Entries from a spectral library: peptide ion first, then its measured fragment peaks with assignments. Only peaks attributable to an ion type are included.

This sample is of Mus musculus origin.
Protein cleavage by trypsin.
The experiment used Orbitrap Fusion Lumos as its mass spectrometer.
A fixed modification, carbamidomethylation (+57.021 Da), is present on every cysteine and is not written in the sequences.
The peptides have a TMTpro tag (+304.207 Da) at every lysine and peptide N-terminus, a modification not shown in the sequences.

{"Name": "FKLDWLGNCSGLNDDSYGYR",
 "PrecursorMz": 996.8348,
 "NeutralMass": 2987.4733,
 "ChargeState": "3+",
 "peaks": {"112.088": [6, "immonium R-NH3"], "120.082": [10, "immonium F"], "136.076": [26, "immonium Y"], "158.093": [11, "y1-NH3"], "159.092": [6, "immonium W"], "175.120": [42, "y1"], "305.215": [25, "tag ion"], "321.159": [8, "y2-NH3"], "378.178": [6, "y3-NH3"], "395.207": [10, "y3"], "424.293": [8, "a1"], "452.281": [20, "b1"], "556.855": [78, "b4^2"], "558.270": [11, "y4"], "645.300": [100, "y5"], "649.897": [18, "b5^2"], "706.439": [13, "b6^2"], "734.953": [10, "b7^2"], "743.307": [5, "y6-NH3"], "760.327": [59, "y6"], "791.968": [7, "b8^2"], "875.355": [8, "y7"], "944.009": [5, "b11^2"], "989.405": [12, "y8"], "1112.706": [12, "b4"], "1159.503": [22, "y10"], "1246.553": [18, "y11"], "1406.580": [10, "y12"], "1577.616": [20, "y14"], "1690.720": [6, "y15"]}}
ID confidence: 0.99